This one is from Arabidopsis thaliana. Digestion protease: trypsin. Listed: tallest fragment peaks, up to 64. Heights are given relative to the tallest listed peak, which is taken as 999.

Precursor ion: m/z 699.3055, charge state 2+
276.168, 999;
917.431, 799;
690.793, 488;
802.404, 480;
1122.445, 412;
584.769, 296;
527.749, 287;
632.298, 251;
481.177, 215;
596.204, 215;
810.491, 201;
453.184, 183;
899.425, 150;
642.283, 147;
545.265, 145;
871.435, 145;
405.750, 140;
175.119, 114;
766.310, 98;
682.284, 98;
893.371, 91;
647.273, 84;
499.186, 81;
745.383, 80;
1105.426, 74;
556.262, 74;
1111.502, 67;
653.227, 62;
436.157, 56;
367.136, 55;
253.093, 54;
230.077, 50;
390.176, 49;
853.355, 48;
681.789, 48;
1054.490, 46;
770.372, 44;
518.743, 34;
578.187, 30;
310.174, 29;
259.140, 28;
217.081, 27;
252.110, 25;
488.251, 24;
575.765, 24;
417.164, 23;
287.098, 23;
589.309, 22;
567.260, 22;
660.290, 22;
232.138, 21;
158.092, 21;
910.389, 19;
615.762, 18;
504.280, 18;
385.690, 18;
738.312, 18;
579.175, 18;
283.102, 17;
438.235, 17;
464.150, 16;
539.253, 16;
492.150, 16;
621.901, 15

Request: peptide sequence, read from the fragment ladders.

The precursor at m/z 699.3055, charge 2+, has a neutral mass of 1396.596 Da.

y series, C-terminal residue first, counted from water plus a proton (19.018):
y1 175.119: +156.101 = R
y2 276.168: +101.049 = T
y(n) 545.265: +269.097 = a gap of unknown composition
y(n) 632.298: +87.033 = S
y(n) 745.383: +113.085 = L/I
y(n) 802.404: +57.021 = G
y(n) 917.431: +115.027 = a mass that would fit D
y(n) 1054.490: +137.059 = H
y(n) 1111.502: +57.012 = G
Taking the last y ion from MH+ leaves 286.10 = a gap of unknown composition

b series read N-terminus first; origin at a proton (1.007):
b2 230.077: +229.070 = tentatively D + N, order unknown
b3 287.098: +57.021 = G
b5 481.177: +194.079 = tentatively G + H, order unknown
b6 596.204: +115.027 = a mass that would fit D
b7 653.227: +57.023 = G
b8 766.310: +113.083 = L/I
b(n) 1122.445: +356.135 = a gap of unknown composition
MH+ - H2O - last b ion: 257.15 = tentatively E + K, or R + T, order unknown

What the steps support is [gap 229.070]GGH[gap 115.027]GLS[gap 269.097]TR; they leave the rest open. L stands for leucine or isoleucine, which have the same mass.

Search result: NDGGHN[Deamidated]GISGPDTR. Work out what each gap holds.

Gap 229.070 -> ND (229.070)
Gap 115.027 -> N[Deamidated] (115.027)
Gap 269.097 -> GPD (269.101)
Total: 1396.597 Da calculated, 1396.596 Da from the precursor.

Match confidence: almost certain, 99%
Identified fragments: y1-NH3 158.092, y1 175.119, internal DT 217.081, b2 230.077, internal GGH 252.110, internal HN[Deamidated] 253.093, y2-NH3 259.140, y2 276.168, b3 287.098, internal DGGH 367.136, a5 453.184, b5-NH3 464.150, b5 481.177, y10-H2O++ 518.743, y10++ 527.749, y5 545.265, y11++ 556.262, y12-H2O++ 575.765, b6-NH3 579.175, y12++ 584.769, b6 596.204, y6 632.298, y13++ 642.283, b7 653.227, precursor-NH3++ 690.793, a8 738.312, y7 745.383, b8 766.310, y8 802.404, y9-H2O 899.425, y9 917.431, y10 1054.490, b12-NH3 1105.426, y11 1111.502, b12 1122.445